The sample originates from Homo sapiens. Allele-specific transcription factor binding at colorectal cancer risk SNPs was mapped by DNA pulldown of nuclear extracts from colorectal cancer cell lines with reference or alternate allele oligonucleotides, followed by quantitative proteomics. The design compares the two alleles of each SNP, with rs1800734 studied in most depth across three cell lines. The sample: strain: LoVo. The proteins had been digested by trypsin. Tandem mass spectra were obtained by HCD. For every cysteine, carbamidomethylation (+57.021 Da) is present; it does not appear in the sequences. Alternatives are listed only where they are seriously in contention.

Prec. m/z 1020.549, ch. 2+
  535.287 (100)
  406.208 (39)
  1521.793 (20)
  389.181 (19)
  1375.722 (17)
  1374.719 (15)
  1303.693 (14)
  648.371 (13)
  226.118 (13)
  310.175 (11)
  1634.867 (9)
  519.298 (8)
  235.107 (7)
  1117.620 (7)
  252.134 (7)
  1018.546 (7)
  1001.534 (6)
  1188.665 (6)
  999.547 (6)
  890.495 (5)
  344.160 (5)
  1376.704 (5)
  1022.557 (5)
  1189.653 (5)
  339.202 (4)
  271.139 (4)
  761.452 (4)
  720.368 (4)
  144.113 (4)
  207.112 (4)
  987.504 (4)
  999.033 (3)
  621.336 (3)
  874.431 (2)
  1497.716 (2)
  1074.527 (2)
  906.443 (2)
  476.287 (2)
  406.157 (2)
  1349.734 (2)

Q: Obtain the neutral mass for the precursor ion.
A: With 1.00728 as the proton mass, (m/z − 1.00728) × 2 = 2039.083 Da.

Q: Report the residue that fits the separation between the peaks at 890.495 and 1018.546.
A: Gap 128.051: glutamine (Q), residue mass 128.059.

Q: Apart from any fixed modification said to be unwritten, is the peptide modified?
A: Yes; carbamylation on the N-terminus.

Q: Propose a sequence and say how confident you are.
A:
1. (+43.01)-YAKLFADAVQELLPQYK 0.90
2. YAK(+43.01)LFADAVQELLPQYK 0.10
Too few site-determining ions to place the modification firmly.

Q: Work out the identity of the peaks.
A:
535.287: y(4)
406.208: b(3)
1521.793: y(13)
389.181: b(3)-NH3
1375.722: y(12) iso1
1374.719: y(12)
1303.693: y(11)
648.371: y(5)
226.118: int PQ
310.175: y(2)
1634.867: y(14)
519.298: b(4)
1117.620: y(9)
1018.546: y(8)
1001.534: y(8)-NH3
1188.665: y(10)
890.495: y(7)
339.202: int LPQ
761.452: y(6)
720.368: b(6)-NH3
906.443: b(8)-NH3